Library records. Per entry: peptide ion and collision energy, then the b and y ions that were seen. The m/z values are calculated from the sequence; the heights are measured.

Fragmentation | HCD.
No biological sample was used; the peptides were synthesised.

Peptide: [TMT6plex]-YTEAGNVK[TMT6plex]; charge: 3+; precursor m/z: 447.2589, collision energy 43
(376.276,9999) <y(1)>
(475.344,2199) <y(2)>
(494.281,2800) <b(2)>
(589.387,500) <y(3)>
(623.324,2700) <b(3)>
(646.409,500) <y(4)>
(694.361,400) <b(4)>
(717.446,300) <y(5)>
(751.382,300) <b(5)>

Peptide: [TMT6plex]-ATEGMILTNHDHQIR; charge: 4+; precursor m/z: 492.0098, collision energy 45
(175.119,3200) <y(1)>
(277.164,200) <y(4)++>
(288.203,1100) <y(2)>
(301.207,3401) <b(1)>
(334.677,100) <y(5)++>
(402.255,3300) <b(2)>
(403.207,1600) <y(6)++>
(416.262,1400) <y(3)>
(460.228,300) <y(7)++>
(510.752,400) <y(8)++>
(531.298,4899) <b(3)>
(553.320,7001) <y(4)>
(567.294,300) <y(9)++>
(588.319,9999) <b(4)>
(668.347,2700) <y(5)>
(719.360,2199) <b(5)>
(805.406,1200) <y(6)>
(832.444,200) <b(6)>
(919.449,700) <y(7)>
(1020.497,600) <y(8)>

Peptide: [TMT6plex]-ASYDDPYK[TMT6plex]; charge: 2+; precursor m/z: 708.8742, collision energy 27
(301.207,700) <b(1)>
(376.276,900) <y(1)>
(388.239,500) <b(2)>
(551.303,300) <b(3)>
(636.392,9999) <y(3)>
(666.330,2900) <b(4)>
(751.419,1800) <y(4)>
(781.357,9999) <b(5)>
(866.446,400) <y(5)>
(1041.473,300) <b(7)>
(1116.541,700) <y(7)>

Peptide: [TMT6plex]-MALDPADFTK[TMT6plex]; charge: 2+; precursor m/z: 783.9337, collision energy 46
(361.211,9999) <b(1)>
(376.276,3501) <y(1)>
(432.248,8300) <b(2)>
(477.323,2199) <y(2)>
(545.332,2199) <b(3)>
(624.392,2700) <y(3)>
(660.359,6601) <b(4)>
(739.419,700) <y(4)>
(757.412,200) <b(5)>
(810.456,400) <y(5)>
(828.449,100) <b(6)>
(907.509,1899) <y(6)>
(943.476,800) <b(7)>
(1022.536,100) <y(7)>